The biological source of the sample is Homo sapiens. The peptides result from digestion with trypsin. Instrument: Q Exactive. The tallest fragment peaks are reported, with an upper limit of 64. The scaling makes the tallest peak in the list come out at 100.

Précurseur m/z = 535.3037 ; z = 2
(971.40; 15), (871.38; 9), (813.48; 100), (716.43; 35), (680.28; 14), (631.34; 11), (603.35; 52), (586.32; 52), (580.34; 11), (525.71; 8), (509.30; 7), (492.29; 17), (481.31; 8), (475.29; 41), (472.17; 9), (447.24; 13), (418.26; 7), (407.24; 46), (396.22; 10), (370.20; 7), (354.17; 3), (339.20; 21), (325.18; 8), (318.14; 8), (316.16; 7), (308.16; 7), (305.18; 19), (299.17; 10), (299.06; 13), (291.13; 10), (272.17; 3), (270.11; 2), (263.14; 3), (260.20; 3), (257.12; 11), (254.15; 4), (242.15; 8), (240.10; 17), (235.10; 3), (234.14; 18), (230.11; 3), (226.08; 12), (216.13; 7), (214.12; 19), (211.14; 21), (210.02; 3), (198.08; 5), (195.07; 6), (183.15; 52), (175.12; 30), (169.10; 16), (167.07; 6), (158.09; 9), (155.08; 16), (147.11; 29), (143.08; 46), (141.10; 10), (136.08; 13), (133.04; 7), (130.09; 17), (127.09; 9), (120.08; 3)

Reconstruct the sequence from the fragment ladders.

With m/z 535.3037 and charge 2+, the precursor has a neutral mass of 1068.593 Da.

Reading the y ions from the C-terminus, with water plus a proton (19.018) as the start:
y1 147.11: +128.09 = K
y2 234.14: +87.03 = S
y3 305.18: +71.04 = A
y5 475.29: +170.11 = possibly A + V, or G + L/I
y6 603.35: +128.06 = Q
y7 716.43: +113.08 = L/I
y8 813.48: +97.05 = P
From the final y ion to the whole peptide (MH+): 256.12 = a gap consistent with Q + Q

Start at 1.007 (a proton) and follow the b series from the N-terminus:
b ion 143.08: +142.07 = a gap consistent with A + A
b ion 257.12: +114.04 = N
b ion 354.17: +97.05 = P

What the steps support is <gap 142.07>NPLQ<gap 170.11>ASK; they leave the rest open. Mass does not tell L from I, so L stands for either.

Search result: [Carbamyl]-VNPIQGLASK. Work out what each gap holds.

142.07 = [Carbamyl]-V (calculated 142.074)
170.11 = GL (calculated 170.106)
Peptide mass: 1068.593 Da (calculated).

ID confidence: high
Identified fragments:
813.48	y8
603.35	y6
586.32	y6-NH3
183.15	PI-CO internal
407.24	y8^2+
143.08	b1
475.29	y5
716.43	y7
147.11	y1
339.20	PIQ internal
211.14	PI internal
305.18	y3
234.14	y2
130.09	y1-NH3
240.10	b2-NH3
580.34	PIQGLA internal
257.12	b2
299.17	IQG internal
242.15	IQ internal
216.13	y2-H2O
354.17	b3